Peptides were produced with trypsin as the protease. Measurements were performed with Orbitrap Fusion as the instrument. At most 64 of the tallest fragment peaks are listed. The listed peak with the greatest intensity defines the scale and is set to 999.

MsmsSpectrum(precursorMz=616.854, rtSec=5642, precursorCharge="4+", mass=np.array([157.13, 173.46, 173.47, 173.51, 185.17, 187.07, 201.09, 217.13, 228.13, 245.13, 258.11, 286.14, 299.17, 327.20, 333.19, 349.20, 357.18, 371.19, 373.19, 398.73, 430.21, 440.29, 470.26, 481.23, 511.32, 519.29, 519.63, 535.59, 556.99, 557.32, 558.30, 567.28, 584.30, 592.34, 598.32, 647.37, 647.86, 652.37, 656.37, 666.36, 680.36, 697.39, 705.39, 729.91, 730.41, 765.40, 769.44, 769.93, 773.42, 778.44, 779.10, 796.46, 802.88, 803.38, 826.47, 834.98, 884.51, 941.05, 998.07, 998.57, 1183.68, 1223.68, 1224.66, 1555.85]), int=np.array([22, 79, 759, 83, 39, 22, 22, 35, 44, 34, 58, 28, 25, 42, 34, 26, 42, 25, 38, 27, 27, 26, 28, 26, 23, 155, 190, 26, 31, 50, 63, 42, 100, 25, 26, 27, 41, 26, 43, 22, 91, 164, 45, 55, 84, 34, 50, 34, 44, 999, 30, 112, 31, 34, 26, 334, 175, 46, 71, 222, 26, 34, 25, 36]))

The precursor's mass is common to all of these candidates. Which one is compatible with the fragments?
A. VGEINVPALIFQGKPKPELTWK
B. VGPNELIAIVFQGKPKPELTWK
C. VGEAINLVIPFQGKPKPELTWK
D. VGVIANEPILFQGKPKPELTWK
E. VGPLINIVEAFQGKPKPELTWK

The answer is C. Count the b and y ions that match: 8 for A, 7 for B, 20 for C, 8 for D and 7 for E.

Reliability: 0.99
Explained peaks:
778.44 → y13²⁺
834.98 → y14²⁺
998.57 → y8
519.63 → y13³⁺ 13C
884.51 → y15²⁺
697.39 → b7
519.29 → y13³⁺
796.46 → b8
584.30 → b6
680.36 → b7-NH3
730.41 → y12²⁺ 13C
998.07 → y17²⁺
558.30 → internal-PFQGK
258.11 → internal-GEA
729.91 → y12²⁺
557.32 → y14³⁺ 13C
769.44 → y13-H2O²⁺
941.05 → y16²⁺
773.42 → y6
228.13 → internal-IN
656.37 → y11²⁺
327.20 → internal-NLV
567.28 → b6-NH3
357.18 → b4
647.86 → y11-NH3²⁺
373.19 → internal-PFQ
217.13 → internal-PF-CO
769.93 → y13-NH3²⁺
333.19 → y2
245.13 → internal-PF
556.99 → y14³⁺
470.26 → b5
286.14 → b3
647.37 → y11-H2O²⁺
430.21 → internal-PFQG
440.29 → internal-INLV
1183.68 → y10
371.19 → internal-GEAI
592.34 → y10²⁺
299.17 → internal-AIN
201.09 → internal-EA
187.07 → internal-GE